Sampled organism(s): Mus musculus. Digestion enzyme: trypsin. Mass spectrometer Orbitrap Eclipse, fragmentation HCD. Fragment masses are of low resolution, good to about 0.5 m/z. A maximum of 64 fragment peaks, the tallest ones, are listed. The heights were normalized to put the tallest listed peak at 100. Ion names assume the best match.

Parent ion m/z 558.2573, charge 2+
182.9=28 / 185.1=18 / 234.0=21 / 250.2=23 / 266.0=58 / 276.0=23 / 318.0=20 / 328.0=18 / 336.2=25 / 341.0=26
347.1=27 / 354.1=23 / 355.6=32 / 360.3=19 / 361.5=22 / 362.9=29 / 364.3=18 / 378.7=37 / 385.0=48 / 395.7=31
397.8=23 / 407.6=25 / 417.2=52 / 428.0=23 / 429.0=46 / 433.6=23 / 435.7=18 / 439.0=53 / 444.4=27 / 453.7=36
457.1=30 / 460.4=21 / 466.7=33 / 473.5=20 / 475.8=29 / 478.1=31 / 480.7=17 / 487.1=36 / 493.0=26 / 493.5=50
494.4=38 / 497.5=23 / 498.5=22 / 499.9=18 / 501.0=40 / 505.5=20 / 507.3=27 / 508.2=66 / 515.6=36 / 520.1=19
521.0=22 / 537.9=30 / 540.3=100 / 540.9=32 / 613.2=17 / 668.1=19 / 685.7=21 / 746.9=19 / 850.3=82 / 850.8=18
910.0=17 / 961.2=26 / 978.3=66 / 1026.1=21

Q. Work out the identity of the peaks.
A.
266.0: b2+
276.0: y2+
347.1: y3+
385.0: b7++
478.1: b4-H2O+
668.1: b6+
850.3: y8+
978.3: y9+

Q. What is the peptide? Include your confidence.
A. HQDDTATATR
Confidence in the match: 0.98